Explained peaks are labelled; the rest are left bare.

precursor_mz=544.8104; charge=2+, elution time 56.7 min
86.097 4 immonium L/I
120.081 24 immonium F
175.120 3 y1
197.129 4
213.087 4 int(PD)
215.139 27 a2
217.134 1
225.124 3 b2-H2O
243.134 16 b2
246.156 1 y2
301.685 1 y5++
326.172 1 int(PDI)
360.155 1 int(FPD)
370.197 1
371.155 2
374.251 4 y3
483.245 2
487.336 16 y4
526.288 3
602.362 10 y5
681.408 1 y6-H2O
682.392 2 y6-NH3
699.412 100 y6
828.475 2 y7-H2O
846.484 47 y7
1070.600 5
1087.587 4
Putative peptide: EIFPDIKAR
Conf.: secure
Molecular formula: C50H81N13O14
Theoretical neutral mass: 1087.6026 Da
Share of listed intensity explained: 92%
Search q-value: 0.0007
Protein: DNA-binding protein RFX5 (RFX5, P48382)
Precursor neutral mass: 1087.606 Da
Residues whose order the peaks leave open: E1-I2

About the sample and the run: The biological material was derived from Homo sapiens. Recorded for this sample: extract: MHC class I immunoprecipitated peptides. The workflow contained no protease digestion step. Source instrument: orbitrap.